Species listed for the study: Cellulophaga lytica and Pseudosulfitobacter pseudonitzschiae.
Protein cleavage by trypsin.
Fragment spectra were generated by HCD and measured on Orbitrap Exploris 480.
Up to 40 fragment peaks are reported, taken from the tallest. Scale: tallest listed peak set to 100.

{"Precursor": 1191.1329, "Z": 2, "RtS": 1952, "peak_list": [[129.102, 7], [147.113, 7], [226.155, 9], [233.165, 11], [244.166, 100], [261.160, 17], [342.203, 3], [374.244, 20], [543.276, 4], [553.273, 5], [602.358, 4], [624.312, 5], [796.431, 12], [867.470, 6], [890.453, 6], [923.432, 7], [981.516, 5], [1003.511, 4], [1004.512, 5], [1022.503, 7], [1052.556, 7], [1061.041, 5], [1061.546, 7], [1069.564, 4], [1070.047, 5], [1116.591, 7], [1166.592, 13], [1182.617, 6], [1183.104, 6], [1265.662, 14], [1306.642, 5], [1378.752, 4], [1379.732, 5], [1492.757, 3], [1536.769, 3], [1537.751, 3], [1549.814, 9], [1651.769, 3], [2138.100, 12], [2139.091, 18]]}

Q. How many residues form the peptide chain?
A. It contains 22 residues.

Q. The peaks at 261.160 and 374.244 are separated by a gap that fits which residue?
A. The gap comes to 113.084. The residue that fits is leucine or isoleucine (L/I), residue mass 113.084.

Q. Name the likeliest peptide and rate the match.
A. FILLDTEGNIVNANAPRPSDPK
Estimated confidence: 99%
Close rivals: none

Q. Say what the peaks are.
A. [(129.102, "y1-H2O+"), (147.113, "y1+"), (226.155, "y2-H2O+"), (233.165, "a2+"), (244.166, "y2+"), (261.160, "b2+"), (342.203, "int. LLD"), (374.244, "b3+"), (543.276, "y5+"), (553.273, "int. PRPSD"), (602.358, "b5+"), (796.431, "y7+"), (867.470, "y8+"), (890.453, "y17++"), (981.516, "y9+"), (1003.511, "b9+"), (1004.512, "y19++"), (1052.556, "y10+"), (1061.041, "y20++"), (1061.546, "y20++ iso1"), (1069.564, "b20++"), (1116.591, "b10+"), (1166.592, "y11+"), (1182.617, "precursor-NH3++"), (1265.662, "y12+"), (1378.752, "y13+"), (1549.814, "y15+"), (2138.100, "b20+"), (2139.091, "b20+ iso1")]

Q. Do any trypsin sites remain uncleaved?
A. No missed sites.